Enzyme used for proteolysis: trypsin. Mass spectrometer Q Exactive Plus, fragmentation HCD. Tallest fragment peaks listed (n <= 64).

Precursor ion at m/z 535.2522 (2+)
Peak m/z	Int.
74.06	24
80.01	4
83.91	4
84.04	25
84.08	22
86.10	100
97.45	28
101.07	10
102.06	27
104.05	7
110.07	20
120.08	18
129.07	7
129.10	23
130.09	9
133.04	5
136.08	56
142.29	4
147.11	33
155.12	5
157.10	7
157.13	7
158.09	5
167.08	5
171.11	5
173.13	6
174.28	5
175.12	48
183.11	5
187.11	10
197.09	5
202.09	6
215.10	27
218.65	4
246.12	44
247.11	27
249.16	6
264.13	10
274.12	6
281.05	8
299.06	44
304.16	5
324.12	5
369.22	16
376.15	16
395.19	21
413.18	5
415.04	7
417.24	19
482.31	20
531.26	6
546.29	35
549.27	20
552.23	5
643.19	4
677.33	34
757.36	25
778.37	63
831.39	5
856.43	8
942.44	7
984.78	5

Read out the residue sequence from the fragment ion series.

The precursor m/z of 535.2522 at charge 2+ translates to a neutral mass of 1068.490 Da.

Start at 19.018 (water plus a proton) and follow the y series from the C-terminus:
y1 175.12: +156.10 = R
y2 304.16: +129.04 = E
y3 417.24: +113.08 = L/I
y4 546.29: +129.05 = E
y5 677.33: +131.04 = M
y6 778.37: +101.04 = T
From the last y ion to the intact peptide (MH+): 291.13 = possibly Q + Y

These singly charged ions give only part of the sequence: [291.13]TMELER. L stands for leucine or isoleucine, which have the same mass.

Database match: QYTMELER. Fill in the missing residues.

The gap of 291.13 is QY, calculated 291.122.
Peptide mass: 1068.491 Da (calculated).

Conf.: confident
Interpreted peaks:
* 175.12 = y1
* 304.16 = y2
* 417.24 = y3
* 546.29 = y4
* 677.33 = y5
* 778.37 = y6
* 158.09 = y1-NH3
* 274.12 = b2-H2O
* 376.15 = b3-NH3
* 101.07 = a1
* 264.13 = a2
* 74.06 = immonium T
* 84.04 = immonium E-H2O
* 86.10 = immonium L/I
* 102.06 = immonium E
* 104.05 = immonium M
* 136.08 = immonium Y